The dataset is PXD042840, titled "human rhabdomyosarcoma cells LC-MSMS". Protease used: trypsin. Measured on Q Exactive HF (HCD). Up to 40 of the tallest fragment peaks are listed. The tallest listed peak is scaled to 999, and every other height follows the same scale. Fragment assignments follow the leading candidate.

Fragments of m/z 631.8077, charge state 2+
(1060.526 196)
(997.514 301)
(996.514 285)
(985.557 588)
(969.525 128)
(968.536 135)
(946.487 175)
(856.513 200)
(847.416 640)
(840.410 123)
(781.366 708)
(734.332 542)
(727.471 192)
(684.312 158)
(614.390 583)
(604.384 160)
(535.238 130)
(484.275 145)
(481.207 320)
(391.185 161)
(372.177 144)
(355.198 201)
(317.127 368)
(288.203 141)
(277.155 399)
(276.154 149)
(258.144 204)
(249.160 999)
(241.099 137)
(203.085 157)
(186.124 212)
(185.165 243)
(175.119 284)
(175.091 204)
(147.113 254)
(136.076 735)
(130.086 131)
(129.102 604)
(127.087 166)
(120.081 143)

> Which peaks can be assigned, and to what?
175.12  y1
734.33  y6
847.42  y7
946.49  y8
1060.53  y9
203.09  b2
317.13  b3
175.09  a2

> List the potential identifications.
AMNVLTEAEER
Estimated confidence: 99%
Another precursor seems to contribute: YLEELPEKLK/2 at m/z 631.36, with y1 147.11, b2 277.16, b4 535.24, y5 614.39, y6 727.47, y7 856.51, y8 985.56